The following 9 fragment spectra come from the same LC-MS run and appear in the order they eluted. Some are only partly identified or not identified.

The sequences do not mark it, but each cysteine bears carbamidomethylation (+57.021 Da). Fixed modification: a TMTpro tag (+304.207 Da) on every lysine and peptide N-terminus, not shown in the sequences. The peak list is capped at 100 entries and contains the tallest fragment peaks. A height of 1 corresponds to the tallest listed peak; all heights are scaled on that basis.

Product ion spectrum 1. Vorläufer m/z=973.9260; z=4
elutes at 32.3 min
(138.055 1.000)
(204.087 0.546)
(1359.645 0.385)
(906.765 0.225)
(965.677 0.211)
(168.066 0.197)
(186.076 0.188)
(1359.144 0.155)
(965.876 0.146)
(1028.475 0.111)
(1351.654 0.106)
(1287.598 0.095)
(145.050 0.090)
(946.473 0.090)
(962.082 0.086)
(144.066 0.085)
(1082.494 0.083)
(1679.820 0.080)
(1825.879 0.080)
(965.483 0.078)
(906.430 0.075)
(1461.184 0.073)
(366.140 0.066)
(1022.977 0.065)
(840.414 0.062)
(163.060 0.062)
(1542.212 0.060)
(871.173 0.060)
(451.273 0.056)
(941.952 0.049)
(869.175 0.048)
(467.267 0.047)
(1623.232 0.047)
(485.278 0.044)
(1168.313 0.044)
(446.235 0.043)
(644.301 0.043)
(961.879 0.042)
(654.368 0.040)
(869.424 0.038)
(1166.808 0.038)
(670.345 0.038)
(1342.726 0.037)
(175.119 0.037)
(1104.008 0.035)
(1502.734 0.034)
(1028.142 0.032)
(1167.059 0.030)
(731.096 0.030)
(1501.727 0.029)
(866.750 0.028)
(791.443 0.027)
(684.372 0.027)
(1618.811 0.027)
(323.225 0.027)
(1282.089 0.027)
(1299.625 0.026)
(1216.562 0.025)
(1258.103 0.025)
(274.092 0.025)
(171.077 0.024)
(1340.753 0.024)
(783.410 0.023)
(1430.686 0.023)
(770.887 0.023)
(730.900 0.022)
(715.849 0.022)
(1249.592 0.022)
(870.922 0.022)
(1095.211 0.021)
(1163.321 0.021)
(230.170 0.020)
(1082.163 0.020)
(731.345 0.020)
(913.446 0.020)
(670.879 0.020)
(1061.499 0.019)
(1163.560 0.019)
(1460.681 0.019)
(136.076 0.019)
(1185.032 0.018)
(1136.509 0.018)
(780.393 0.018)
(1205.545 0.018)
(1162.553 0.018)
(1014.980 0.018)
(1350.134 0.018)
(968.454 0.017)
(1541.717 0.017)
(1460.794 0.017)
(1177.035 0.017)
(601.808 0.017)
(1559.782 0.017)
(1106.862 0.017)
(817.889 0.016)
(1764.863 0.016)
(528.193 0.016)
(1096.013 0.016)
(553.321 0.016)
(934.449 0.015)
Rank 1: YRCN[+1378.4757]DTIPEDYETHQLR
Confidence: 0.90
Peak identities: ox HexNAc fragment at 138.055, ox HexNAc at 204.087, Y1^2+ isotope at 1359.645, Y1^3+ isotope at 906.765, ox HexNAc-2H2O at 168.066, ox HexNAc-H2O at 186.076, Y1^2+ at 1359.144, Y3^3+ isotope at 1028.475, y10 at 1287.598, y7 at 946.473, ox HexNAc fragment at 144.066, Y1^3+ at 906.430, ox HexHexNAc at 366.140, Y3^2+ isotope at 1542.212, y10^2+ at 644.301, y5 at 654.368, y1 at 175.119, y12 isotope at 1502.734, Y3^3+ at 1028.142, y12 at 1501.727, y6 at 783.410, Y4^3+ at 1082.163, y8 at 1061.499, Y2^2+ at 1460.681, Y immonium at 136.076, Y3^2+ at 1541.717, ox Hex2HexNAc at 528.193, y4 at 553.321

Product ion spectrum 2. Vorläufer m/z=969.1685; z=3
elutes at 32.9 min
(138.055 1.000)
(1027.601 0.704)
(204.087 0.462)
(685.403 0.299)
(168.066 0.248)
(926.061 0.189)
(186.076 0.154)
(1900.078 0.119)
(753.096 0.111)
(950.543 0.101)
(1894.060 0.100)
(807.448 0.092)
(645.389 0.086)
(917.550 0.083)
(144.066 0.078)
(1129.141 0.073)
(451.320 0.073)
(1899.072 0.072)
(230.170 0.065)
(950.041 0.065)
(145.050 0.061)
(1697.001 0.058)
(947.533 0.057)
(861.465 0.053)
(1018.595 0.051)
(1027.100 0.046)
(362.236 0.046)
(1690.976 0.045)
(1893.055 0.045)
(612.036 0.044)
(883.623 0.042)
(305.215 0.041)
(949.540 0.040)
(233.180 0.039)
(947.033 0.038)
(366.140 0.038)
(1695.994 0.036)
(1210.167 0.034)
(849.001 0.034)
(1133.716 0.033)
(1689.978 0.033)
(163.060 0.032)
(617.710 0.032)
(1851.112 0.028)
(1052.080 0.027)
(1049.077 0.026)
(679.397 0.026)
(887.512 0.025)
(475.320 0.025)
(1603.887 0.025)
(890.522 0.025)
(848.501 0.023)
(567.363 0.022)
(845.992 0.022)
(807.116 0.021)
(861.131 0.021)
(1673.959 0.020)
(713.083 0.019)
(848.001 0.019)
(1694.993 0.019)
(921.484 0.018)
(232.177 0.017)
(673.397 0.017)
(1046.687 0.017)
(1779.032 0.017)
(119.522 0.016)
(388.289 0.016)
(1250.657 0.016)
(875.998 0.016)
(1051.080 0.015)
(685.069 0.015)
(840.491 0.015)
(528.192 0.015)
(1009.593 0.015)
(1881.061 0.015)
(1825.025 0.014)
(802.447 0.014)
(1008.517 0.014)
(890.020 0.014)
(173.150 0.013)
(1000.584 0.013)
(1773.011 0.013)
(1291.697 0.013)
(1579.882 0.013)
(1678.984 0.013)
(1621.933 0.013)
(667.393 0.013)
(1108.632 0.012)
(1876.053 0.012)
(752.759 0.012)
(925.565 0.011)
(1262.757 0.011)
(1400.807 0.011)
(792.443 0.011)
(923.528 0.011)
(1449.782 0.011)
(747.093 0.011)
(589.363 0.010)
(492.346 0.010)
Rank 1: GIN[+1054.3700]ESYKK
Confidence: 0.90
Peak identities: ox HexNAc fragment at 138.055, Y1^2+ at 1027.601, ox HexNAc at 204.087, Y1^3+ at 685.403, ox HexNAc-2H2O at 168.066, Y0^2+ at 926.061, ox HexNAc-H2O at 186.076, Y2^3+ at 753.096, ox HexNAc fragment at 144.066, Y2^2+ at 1129.141, y1 at 451.320, Y4^3+ isotope at 861.465, b1 at 362.236, y2 at 883.623, tag ion at 305.215, ox HexHexNAc at 366.140, Y3^2+ at 1210.167, y4 at 1133.716, Y0^3+ at 617.710, Y0 at 1851.112, b2 at 475.320, y4^2+ at 567.363, Y3^3+ at 807.116, Y4^3+ at 861.131, y3 at 1046.687, ox Hex2HexNAc at 528.192, y5 at 1262.757, b7 at 1400.807, b3 at 589.363

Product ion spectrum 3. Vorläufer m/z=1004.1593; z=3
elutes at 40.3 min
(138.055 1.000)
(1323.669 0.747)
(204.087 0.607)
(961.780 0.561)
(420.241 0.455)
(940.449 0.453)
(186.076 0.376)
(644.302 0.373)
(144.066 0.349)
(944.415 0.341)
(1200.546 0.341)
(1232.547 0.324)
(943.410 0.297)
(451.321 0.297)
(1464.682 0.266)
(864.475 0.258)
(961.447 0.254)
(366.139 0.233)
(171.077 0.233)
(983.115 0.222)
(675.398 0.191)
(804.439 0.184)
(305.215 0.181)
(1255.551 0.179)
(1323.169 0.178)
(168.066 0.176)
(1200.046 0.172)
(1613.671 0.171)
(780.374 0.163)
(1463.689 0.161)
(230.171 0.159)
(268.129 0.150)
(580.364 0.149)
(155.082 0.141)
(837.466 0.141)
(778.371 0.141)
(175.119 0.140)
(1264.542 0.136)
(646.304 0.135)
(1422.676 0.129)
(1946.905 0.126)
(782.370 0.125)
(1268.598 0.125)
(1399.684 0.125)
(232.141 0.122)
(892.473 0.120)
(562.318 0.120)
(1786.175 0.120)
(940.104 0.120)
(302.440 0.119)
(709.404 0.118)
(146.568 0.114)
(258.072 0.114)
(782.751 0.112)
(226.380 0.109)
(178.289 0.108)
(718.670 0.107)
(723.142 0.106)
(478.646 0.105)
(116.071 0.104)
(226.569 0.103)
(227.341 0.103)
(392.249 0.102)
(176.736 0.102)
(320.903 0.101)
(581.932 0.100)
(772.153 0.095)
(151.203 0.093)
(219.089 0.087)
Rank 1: QEIESETTSEEQIQEEK with O-linked sugar of composition HexNAc1Hex1 (+365.132 Da); the site is not settled
Confidence: 0.90
Peak identities: ox HexNAc fragment at 138.055, ox HexNAc at 204.087, ox HexNAc-H2O at 186.076, ox HexNAc fragment at 144.066, y1 at 451.321, ox HexHexNAc at 366.139, b3 at 675.398, b4 at 804.439, tag ion at 305.215, Y0^2+ at 1323.169, ox HexNAc-2H2O at 168.066, y2 at 580.364, y4 at 837.466, b2 at 562.318, y3 at 709.404

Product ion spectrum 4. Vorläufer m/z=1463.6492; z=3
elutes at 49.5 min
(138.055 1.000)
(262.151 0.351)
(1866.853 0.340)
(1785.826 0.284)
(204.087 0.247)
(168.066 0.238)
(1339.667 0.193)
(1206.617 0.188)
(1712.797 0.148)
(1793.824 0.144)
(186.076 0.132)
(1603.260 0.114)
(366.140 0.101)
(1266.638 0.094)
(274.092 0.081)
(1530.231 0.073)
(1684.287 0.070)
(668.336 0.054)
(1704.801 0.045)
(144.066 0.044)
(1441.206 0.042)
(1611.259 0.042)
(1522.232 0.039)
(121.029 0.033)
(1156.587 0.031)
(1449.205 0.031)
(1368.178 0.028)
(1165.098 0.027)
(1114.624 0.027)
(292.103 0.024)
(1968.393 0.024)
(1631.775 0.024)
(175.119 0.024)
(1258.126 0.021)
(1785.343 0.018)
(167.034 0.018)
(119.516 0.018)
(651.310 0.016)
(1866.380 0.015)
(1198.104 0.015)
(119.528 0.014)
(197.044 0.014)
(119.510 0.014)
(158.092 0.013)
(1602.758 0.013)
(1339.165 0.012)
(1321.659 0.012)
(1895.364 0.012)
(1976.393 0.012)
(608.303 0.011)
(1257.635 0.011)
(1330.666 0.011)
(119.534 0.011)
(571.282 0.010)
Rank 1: TLYRFEN[+2059.7349]QTGFPPPDSR
Confidence: 0.90
Peak identities: ox HexNAc fragment at 138.055, y2 at 262.151, ox HexNAc at 204.087, ox HexNAc-2H2O at 168.066, Y1+Fuc^2+ at 1339.667, y15-NH3 at 1793.824, ox HexNAc-H2O at 186.076, ox HexHexNAc at 366.140, Y1^2+ at 1266.638, ox NeuAc-H2O at 274.092, Y4^2+ at 1530.231, y6 at 668.336, ox HexNAc fragment at 144.066, Y2+Fuc^2+ at 1441.206, Y5^2+ at 1611.259, Y3^2+ at 1449.205, Y2^2+ at 1368.178, Y0^2+ at 1165.098, b6 at 1114.624, ox NeuAc at 292.103, y1 at 175.119, y6-NH3 at 651.310, y1-NH3 at 158.092, y5 at 571.282

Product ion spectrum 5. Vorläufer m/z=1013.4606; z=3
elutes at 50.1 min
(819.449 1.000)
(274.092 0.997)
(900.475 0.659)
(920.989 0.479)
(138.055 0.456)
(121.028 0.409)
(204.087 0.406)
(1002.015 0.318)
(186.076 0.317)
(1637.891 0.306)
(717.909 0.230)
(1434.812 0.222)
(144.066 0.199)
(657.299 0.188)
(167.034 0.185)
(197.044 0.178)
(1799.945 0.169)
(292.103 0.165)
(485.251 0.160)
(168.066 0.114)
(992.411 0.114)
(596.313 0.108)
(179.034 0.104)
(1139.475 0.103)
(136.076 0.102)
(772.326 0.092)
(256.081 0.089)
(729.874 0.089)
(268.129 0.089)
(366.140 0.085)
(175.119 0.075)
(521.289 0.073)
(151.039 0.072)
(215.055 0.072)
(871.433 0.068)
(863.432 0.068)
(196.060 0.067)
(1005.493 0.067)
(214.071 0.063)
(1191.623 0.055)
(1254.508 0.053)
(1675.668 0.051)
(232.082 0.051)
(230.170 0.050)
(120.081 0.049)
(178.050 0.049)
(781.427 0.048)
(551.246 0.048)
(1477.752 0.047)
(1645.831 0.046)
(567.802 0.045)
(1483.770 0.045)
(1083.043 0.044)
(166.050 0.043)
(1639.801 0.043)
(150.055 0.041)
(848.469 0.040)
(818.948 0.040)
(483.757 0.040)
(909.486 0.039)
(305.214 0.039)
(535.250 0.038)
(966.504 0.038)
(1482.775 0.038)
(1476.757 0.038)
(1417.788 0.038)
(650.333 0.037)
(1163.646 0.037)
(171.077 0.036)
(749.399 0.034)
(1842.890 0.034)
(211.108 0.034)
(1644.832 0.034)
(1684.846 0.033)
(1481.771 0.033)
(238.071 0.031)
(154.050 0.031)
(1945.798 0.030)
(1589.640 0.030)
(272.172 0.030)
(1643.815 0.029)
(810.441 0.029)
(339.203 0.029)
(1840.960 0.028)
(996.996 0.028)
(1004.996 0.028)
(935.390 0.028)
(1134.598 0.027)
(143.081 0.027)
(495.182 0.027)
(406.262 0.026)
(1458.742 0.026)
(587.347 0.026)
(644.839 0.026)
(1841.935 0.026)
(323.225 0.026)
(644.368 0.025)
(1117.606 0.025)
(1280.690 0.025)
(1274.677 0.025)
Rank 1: TDEVVTLTPR and O-linked sugar of composition HexNAc2Hex2NeuAc3 (+1603.551 Da), position not fixed by the fragments
Confidence: 0.90
Peak identities: Y1^2+ at 819.449, ox NeuAc-H2O at 274.092, ox HexNAc fragment at 138.055, ox HexNAc at 204.087, ox HexNAc-H2O at 186.076, Y1 at 1637.891, Y0^2+ at 717.909, Y0 at 1434.812, ox HexNAc fragment at 144.066, ox NeuAc at 292.103, ox HexNAc-2H2O at 168.066, ox HexHexNAc at 366.140, y1 at 175.119, b2 at 521.289, b5 at 848.469, tag ion at 305.214, b3 at 650.333, b8 at 1163.646, b4 at 749.399, y2 at 272.172, b1 at 406.262, y5 at 587.347

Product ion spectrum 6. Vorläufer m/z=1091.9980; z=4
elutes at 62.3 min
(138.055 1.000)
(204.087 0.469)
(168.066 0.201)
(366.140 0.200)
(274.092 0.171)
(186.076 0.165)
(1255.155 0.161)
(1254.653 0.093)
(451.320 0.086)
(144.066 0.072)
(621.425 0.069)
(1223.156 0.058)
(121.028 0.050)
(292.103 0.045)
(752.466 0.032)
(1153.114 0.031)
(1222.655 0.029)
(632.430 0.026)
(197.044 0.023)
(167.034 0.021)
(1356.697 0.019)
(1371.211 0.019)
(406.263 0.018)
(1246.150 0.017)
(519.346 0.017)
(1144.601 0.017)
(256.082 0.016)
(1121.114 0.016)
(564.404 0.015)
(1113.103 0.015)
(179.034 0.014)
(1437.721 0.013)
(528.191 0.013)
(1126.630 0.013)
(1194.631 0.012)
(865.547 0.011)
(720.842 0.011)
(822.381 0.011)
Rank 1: TLLNASCDNM[+15.9949]LMGIK with an N-glycan of about 2060 Da, composition not settled
Confidence: 0.90
Peak identities: ox HexNAc fragment at 138.055, ox HexNAc at 204.087, ox HexNAc-2H2O at 168.066, ox HexHexNAc at 366.140, ox NeuAc-H2O at 274.092, ox HexNAc-H2O at 186.076, Y1^2+ isotope at 1255.155, Y1^2+ at 1254.653, y1 at 451.320, ox HexNAc fragment at 144.066, y3 at 621.425, ox NeuAc at 292.103, y4 at 752.466, Y0^2+ at 1153.114, b3 at 632.430, b1 at 406.263, b2 at 519.346, y2 at 564.404, ox Hex2HexNAc at 528.191, y7 at 1126.630, y5 at 865.547

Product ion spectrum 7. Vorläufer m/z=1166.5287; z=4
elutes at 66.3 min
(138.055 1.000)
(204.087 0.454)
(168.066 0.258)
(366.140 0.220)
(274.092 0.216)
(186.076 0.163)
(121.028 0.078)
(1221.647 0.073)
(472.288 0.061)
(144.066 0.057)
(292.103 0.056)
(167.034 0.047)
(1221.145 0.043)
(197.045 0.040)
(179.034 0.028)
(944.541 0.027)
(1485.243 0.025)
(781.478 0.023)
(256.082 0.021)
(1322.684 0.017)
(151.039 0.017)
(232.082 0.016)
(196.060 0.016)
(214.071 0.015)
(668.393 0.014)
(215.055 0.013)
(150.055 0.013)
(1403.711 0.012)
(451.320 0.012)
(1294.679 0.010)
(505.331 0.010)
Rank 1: TVYLYPNQTGLPDPLSR plus an N-glycan near 2425 Da; its composition is open
Confidence: 0.90
Peak identities: ox HexNAc fragment at 138.055, ox HexNAc at 204.087, ox HexNAc-2H2O at 168.066, ox HexHexNAc at 366.140, ox NeuAc-H2O at 274.092, ox HexNAc-H2O at 186.076, Y1^2+ isotope at 1221.647, y4 at 472.288, ox HexNAc fragment at 144.066, ox NeuAc at 292.103, Y1^2+ at 1221.145, b5 at 944.541, b4 at 781.478, Y2^2+ at 1322.684, b3 at 668.393, Y3^2+ at 1403.711, y12 at 1294.679, b2 at 505.331

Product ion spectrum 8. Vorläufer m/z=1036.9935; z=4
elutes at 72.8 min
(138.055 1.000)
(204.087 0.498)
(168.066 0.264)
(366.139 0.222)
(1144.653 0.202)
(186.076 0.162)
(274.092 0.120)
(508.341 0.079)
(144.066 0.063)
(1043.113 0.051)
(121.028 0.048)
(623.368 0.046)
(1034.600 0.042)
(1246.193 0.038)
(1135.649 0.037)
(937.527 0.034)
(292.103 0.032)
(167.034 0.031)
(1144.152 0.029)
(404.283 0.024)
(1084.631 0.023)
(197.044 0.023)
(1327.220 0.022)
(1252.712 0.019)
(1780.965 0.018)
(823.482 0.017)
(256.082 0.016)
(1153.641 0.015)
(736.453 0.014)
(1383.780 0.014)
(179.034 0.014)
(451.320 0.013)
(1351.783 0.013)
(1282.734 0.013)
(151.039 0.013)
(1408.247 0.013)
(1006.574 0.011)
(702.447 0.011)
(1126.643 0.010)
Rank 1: VANLTFVVNSLDGK carrying about 2060 Da of N-glycan of unsettled composition
Confidence: 0.90
Peak identities: ox HexNAc fragment at 138.055, ox HexNAc at 204.087, ox HexNAc-2H2O at 168.066, ox HexHexNAc at 366.139, Y1^2+ at 1144.653, ox HexNAc-H2O at 186.076, ox NeuAc-H2O at 274.092, y2 at 508.341, ox HexNAc fragment at 144.066, Y0^2+ at 1043.113, y3 at 623.368, Y2^2+ at 1246.193, y6 at 937.527, ox NeuAc at 292.103, b1 at 404.283, Y3^2+ at 1327.220, y5 at 823.482, y4 at 736.453, y10 at 1383.780, y1 at 451.320, y9 at 1282.734, Y4^2+ at 1408.247, b4 at 702.447

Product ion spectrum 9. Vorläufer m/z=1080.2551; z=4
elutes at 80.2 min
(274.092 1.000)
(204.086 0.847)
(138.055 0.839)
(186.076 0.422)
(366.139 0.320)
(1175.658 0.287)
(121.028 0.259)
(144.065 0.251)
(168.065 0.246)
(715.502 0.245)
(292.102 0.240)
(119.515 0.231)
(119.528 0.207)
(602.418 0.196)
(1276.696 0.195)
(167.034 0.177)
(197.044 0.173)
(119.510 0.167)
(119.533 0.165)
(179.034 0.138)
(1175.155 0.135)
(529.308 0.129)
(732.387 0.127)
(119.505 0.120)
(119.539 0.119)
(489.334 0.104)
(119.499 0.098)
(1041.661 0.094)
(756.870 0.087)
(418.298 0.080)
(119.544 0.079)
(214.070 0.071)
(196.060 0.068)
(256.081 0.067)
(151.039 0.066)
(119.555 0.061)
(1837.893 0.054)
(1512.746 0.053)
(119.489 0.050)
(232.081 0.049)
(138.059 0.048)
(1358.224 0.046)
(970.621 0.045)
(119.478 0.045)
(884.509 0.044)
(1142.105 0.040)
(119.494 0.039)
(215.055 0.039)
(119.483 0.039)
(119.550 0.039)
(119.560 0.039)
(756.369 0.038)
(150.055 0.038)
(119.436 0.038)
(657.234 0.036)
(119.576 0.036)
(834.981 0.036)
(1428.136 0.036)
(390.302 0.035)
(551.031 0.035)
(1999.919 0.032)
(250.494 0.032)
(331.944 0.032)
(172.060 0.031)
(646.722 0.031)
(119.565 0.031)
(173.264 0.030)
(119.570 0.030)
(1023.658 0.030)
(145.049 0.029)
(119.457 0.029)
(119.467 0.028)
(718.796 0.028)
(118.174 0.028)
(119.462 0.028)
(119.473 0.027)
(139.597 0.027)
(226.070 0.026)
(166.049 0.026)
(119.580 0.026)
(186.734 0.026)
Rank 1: unassigned

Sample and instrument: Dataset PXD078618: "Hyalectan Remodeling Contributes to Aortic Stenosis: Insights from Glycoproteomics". The material is from Homo sapiens. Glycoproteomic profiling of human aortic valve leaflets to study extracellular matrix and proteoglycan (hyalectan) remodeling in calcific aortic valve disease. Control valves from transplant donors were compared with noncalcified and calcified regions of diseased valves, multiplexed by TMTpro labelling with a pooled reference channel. Sample details: material: aortic valve leaflet; extract: guanidine HCl extract, glycopeptide enriched (HILIC-Z); multiplexed groups: control valve, noncalcified and calcified regions of diseased valve, pooled reference. Digest: trypsin. MS instrument: Orbitrap Ascend | fragmentation: HCD.